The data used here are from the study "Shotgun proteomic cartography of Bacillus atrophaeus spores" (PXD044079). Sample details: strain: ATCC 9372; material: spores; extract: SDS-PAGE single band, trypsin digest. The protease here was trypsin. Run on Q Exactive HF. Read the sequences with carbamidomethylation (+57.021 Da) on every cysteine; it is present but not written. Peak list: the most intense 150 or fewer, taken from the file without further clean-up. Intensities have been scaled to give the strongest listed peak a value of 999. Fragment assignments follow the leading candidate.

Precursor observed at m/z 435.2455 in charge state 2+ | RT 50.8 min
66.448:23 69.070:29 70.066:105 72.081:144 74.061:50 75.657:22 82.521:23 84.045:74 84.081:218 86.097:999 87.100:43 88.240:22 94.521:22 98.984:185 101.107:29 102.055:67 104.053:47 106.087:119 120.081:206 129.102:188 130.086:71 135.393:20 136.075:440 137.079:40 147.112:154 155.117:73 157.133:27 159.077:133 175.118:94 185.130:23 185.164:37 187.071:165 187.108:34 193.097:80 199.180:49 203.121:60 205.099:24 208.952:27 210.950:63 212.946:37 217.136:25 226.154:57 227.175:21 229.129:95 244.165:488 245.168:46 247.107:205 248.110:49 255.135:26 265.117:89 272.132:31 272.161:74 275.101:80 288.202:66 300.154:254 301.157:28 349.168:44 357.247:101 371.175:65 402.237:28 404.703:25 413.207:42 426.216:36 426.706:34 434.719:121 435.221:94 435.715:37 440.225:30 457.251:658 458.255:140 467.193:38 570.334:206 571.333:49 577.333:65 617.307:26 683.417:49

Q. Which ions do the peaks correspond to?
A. y1 (175.118); y4 (457.251); y4²⁺ (229.129); y5 (570.334); y6 (683.417); b2 (187.071); b3 (300.154); y4-NH3 (440.225); a2 (159.077); a3 (272.161); int. AI-CO (157.133); int. AI (185.130); int. IL-CO (199.180); int. IL (227.175); imm. P (70.066); imm. Q-NH3 (84.045); imm. L/I (86.097); imm. L/I M+1 (87.100); b3 M+1 (301.157); y4 M+1 (458.255); y5 M+1 (571.333)

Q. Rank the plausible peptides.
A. DAILPGQR
Match probability: 0.98
Runners-up: n/a